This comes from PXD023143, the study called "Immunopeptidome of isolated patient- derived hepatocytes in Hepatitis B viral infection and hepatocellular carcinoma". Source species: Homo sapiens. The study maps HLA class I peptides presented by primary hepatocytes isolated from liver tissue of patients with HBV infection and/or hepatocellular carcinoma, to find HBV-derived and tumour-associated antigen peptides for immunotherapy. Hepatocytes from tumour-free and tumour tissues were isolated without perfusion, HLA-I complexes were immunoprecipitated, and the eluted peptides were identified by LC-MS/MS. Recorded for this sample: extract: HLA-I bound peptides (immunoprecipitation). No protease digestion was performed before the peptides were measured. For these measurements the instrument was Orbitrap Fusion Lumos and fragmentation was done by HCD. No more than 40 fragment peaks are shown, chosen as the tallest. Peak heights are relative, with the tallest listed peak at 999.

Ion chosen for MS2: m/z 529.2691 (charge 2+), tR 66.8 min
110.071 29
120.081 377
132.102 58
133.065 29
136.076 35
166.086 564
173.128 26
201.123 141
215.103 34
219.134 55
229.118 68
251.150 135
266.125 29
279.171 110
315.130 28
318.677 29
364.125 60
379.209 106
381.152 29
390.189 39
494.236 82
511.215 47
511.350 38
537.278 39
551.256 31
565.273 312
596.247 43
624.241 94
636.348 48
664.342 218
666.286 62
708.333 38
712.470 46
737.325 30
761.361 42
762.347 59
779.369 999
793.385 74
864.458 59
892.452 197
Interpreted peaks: 779.369 = b7+; 166.086 = y1+; 120.081 = Imm-F; 565.273 = b5+; 664.342 = b6+; 892.452 = b8+; 201.123 = int DL-CO; 251.150 = b2+; 279.171 = y2+; 379.209 = b3+; 494.236 = b4+; 229.118 = int DL; 762.347 = b7-NH3+; 864.458 = a8+; 636.348 = a6+; 761.361 = b7-H2O+; 390.189 = b7++; 537.278 = a5+; 215.103 = int VD; 266.125 = int HQ; 110.071 = Imm-H; 381.152 = int HQD; 315.130 = int QDA
ID: LHQDAVDLF
ID confidence: secure, 99%
Also possible: n/a
Mods: none
Elemental formula: C48H72N12O15
Explained intensity: 82%
Cleavages seen: 7 of 8
Measured neutral mass: 1056.524 Da